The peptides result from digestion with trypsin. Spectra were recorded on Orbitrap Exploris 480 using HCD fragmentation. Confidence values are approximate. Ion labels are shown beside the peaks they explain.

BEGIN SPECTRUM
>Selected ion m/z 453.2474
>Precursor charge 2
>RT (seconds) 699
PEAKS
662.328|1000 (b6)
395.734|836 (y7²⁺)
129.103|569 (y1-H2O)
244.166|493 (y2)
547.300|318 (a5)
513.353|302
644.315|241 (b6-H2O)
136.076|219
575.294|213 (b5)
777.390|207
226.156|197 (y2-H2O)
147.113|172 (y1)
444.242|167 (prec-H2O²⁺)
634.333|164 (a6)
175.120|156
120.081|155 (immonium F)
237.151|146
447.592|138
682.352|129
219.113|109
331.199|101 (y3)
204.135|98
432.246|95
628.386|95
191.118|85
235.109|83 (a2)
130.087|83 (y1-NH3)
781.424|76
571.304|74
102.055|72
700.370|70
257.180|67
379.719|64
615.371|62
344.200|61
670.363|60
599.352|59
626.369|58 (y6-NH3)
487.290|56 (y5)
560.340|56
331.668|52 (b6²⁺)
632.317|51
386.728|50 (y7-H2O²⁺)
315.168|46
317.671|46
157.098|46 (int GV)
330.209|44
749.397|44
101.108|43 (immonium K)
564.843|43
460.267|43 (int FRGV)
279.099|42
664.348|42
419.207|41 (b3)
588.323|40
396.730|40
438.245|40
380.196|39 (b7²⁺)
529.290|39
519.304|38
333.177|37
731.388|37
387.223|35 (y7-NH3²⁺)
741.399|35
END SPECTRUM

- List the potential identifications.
  1. DFRGVSPK: 98%
Likely interfering peptide: ETIRAEVKVEGK, charge 3, m/z 453.59; its peaks: y2 204.14, y3 333.18, y4 432.25, y5 560.34, b6 700.37